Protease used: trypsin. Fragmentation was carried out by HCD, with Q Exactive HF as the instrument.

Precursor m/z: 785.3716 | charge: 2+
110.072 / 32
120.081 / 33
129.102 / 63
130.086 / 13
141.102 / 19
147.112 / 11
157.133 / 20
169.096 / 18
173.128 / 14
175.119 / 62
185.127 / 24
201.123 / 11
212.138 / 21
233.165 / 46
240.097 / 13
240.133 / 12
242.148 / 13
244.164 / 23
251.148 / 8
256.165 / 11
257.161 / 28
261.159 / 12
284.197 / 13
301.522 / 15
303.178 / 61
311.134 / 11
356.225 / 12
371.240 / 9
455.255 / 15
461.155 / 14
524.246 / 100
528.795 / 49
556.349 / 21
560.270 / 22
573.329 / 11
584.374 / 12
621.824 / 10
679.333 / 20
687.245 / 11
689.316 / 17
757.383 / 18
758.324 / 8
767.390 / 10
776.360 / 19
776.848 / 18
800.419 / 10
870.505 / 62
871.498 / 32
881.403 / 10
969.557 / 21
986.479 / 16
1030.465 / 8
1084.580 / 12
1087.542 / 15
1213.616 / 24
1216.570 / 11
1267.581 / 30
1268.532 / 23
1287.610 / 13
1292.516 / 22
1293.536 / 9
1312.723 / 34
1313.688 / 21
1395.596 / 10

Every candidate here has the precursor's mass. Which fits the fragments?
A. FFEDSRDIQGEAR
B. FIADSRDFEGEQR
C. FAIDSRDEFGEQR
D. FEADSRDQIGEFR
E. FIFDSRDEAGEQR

E; FIFDSRDEAGEQR.

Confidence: very strong
Peak assignments:
* 524.246 = y9++
* 175.119 = y1+
* 303.178 = y2+
* 233.165 = a2+
* 120.081 = imm(F)
* 1267.581 = b11+
* 560.270 = y5+
* 776.360 = precursor-H2O++
* 776.848 = precursor-NH3++
* 689.316 = y6+
* 261.159 = b2+
* 1395.596 = b12+
* 881.403 = b7+
* 1030.465 = y9-NH3+